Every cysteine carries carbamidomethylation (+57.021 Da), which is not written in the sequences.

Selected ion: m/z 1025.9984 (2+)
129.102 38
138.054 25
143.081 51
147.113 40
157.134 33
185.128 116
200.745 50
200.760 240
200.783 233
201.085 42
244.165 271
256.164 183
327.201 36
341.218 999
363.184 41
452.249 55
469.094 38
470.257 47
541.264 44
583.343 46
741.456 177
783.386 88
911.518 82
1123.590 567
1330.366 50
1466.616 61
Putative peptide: LAAAEENNDPDATGVLEPPK
Probability: 0.99
Runners-up: n/a
Modified residues: none | Chemical formula: C87H139N23O34 | Bond coverage: 10 of 19 | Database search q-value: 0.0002 | Protein: Pyruvate carboxylase (412876, A0A7M7H120) | Taxon: Apis mellifera | Neutral mass: 2049.982 Da
Interpreted peaks:
129.102 38 y1-18
138.054 25 unknown
143.081 51 int. AA
147.113 40 y1
157.134 33 a2
185.128 116 b2
200.745 50 unknown
200.760 240 unknown
200.783 233 unknown
201.085 42 int. AE
244.165 271 y2
256.164 183 b3
327.201 36 b4
341.218 999 y3
363.184 41 unknown
452.249 55 y4-18
469.094 38 unknown
470.257 47 y4
541.264 44 int. PDATGV
583.343 46 y5
741.456 177 unknown
783.386 88 unknown
911.518 82 y9
1123.590 567 y11
1330.366 50 unknown
1466.616 61 unknown

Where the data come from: Species: Apis mellifera. The digesting enzyme was trypsin. The instrument in this experiment was Q Exactive.